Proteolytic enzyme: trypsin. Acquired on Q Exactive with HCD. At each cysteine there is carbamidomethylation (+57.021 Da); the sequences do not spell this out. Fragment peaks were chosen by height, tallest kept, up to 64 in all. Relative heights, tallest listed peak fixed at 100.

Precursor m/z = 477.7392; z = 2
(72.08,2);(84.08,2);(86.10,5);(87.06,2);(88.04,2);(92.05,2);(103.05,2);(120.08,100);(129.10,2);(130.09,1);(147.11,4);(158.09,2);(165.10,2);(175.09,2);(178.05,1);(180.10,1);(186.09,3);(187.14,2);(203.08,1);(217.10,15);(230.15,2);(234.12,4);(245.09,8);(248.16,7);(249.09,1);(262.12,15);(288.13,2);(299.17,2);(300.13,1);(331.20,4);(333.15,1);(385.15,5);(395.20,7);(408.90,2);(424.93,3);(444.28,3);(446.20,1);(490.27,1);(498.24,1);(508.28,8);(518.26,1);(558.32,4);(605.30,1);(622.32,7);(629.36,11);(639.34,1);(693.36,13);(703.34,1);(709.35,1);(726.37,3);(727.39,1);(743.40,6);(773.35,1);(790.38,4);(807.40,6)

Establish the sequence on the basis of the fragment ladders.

Precursor record: m/z 477.7392 | charge 2+ | neutral mass 953.464 Da.

y ions: C-terminus first, starting mass water plus a proton (19.018):
y1 147.11: +128.09 = K
y2 248.16: +101.05 = T
y3 395.20: +147.04 = M(+15.99)
y4 508.28: +113.08 = L/I
y5 622.32: +114.04 = N
y6 693.36: +71.04 = A
y7 807.40: +114.04 = N
Step from the final y ion to the whole peptide (MH+): 147.07 = F

b ions in order from the N-terminus, measured from a proton (1.007):
b2 262.12: +261.11 = a gap that fits F + N (order open)
b3 333.15: +71.03 = A

Sequence matched: FNANLM(+15.99)TK (theoretical mass 953.464 Da). The ladders do not distinguish L from I.

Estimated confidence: 99%
Labelled peaks: y1 = 147.11 | y2 = 248.16 | y3 = 395.20 | y4 = 508.28 | y5 = 622.32 | y6 = 693.36 | y7 = 807.40 | b2 = 262.12 | b3 = 333.15 | y1-H2O = 129.10 | y1-NH3 = 130.09 | y2-H2O = 230.15 | y3-CH4SO = 331.20 | y4-CH4SO = 444.28 | y4-H2O = 490.27 | y5-CH4SO = 558.32 | y5-NH3 = 605.30 | y6-CH4SO = 629.36 | y7-CH4SO = 743.40 | y7-NH3 = 790.38 | b2-NH3 = 245.09 | a2 = 234.12 | int(NA-CO) = 158.09 | int(NA) = 186.09 | int(M(+15.99)T) = 249.09 | int(ANL) = 299.17 | int(NAN) = 300.13 | int(ANLM(+15.99)) = 446.20 | Imm-K-NH3 = 84.08 | Imm-L/I = 86.10 | Imm-N = 87.06 | Imm-F = 120.08